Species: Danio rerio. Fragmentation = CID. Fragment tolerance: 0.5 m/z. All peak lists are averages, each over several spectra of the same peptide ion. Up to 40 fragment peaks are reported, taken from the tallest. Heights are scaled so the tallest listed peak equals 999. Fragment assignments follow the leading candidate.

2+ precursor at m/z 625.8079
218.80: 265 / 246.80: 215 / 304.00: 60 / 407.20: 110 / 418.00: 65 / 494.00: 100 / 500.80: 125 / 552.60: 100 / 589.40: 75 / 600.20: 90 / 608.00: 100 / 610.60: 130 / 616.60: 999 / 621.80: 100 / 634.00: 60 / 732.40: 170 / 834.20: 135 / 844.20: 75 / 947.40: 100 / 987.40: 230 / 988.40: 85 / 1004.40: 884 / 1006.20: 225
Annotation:
a2	218.80
b2	246.80
b3	304.00
y3	407.20
b4	418.00
y10^2	552.60
y5-17	600.20
p-18^2	616.60
b6	634.00
y6	732.40
b8	844.20
y8	947.40
y9-17	987.40
y9-17 isotope	988.40
y9	1004.40
First choice: FVGNTDPIMEK
Assignment confidence: 0.99
Competing matches: -
Mods: none
Calculated monoisotopic mass: 1249.6013 Da
Matched intensity: 78%
Bonds covered: 7 of 10
Stretches of unproven order: P7-I8, M9-K11